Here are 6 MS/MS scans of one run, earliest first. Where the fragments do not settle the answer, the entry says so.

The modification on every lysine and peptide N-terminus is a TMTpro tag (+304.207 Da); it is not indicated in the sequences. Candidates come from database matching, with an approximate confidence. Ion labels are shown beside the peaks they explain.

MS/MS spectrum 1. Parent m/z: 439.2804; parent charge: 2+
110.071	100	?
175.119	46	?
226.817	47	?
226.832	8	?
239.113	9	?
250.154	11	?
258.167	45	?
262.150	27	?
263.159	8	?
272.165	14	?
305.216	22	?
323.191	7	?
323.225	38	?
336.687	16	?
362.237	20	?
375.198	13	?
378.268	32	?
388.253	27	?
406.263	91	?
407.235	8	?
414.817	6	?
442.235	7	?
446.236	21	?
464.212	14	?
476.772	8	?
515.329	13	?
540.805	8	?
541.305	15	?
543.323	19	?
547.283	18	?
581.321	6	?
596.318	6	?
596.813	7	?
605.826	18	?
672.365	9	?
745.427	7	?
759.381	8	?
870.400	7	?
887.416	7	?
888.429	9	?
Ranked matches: not identified
Measured neutral mass: 876.546 Da

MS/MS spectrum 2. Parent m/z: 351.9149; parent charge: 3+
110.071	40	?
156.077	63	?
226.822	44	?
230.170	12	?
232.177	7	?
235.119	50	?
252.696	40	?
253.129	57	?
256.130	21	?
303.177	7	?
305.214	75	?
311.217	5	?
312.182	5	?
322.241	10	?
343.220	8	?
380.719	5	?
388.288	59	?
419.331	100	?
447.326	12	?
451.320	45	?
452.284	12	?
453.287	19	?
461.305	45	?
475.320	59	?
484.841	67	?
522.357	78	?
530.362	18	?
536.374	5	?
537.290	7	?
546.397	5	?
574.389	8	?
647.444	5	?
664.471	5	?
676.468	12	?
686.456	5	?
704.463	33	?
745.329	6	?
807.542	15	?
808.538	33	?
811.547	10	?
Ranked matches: no peptide assigned
Measured neutral mass: 1052.723 Da

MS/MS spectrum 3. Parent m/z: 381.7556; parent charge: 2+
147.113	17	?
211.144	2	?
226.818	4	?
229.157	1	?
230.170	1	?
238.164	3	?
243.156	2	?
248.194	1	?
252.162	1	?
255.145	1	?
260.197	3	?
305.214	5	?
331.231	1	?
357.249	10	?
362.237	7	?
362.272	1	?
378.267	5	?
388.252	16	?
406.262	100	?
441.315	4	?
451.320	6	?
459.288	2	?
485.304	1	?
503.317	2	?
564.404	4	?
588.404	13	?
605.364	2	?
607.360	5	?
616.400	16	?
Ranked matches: not identified
Measured neutral mass: 761.497 Da

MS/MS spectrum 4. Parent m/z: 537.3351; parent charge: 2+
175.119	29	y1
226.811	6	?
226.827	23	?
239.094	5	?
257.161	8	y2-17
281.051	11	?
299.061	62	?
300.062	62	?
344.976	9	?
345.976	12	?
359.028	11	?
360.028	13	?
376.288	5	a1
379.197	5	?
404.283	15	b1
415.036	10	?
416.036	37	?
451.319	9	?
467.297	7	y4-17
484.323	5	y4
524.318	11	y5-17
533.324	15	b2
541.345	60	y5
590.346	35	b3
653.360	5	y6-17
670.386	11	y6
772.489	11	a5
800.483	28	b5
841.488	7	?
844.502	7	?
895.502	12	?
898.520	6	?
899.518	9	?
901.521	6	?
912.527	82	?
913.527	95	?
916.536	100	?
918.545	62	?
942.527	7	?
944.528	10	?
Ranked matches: {"VEGPLVR": "85%", "something else": "15%"}
Mods: only the fixed ones
Measured neutral mass: 1072.656 Da

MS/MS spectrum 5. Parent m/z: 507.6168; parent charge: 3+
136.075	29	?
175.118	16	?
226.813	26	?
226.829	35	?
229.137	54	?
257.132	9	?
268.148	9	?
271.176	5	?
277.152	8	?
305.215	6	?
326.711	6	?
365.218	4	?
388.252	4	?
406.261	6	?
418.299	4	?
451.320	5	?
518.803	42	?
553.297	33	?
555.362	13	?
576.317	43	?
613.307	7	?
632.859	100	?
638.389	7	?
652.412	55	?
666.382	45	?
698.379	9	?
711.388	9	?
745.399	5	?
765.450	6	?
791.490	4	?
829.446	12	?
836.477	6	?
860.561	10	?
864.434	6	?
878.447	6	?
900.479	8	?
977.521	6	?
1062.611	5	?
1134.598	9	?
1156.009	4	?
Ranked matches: unassigned
Measured neutral mass: 1519.829 Da

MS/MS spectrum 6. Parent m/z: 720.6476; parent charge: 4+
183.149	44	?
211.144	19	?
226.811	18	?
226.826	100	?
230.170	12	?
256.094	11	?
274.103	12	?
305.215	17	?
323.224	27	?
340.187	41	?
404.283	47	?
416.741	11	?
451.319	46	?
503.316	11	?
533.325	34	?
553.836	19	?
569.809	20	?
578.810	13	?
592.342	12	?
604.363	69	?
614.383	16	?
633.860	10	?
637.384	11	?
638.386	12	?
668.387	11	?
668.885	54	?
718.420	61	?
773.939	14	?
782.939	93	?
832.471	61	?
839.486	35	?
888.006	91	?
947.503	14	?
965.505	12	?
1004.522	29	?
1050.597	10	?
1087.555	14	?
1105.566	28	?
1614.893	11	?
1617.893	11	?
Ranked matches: unidentified
Measured neutral mass: 2878.561 Da

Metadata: The analysed material came from Bdellovibrio bacteriovorus HD100. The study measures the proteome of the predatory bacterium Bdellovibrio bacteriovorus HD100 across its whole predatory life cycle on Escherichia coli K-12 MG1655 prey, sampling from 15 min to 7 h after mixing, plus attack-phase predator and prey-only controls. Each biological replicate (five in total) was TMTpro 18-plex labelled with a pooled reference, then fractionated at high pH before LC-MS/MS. The sample: strain: HD100 and K-12 MG1655; material: cell pellet; genotype: wild type; medium: Ca/HEPES buffer. Digestion of the proteins employed trypsin. The instrument was Orbitrap Fusion Lumos.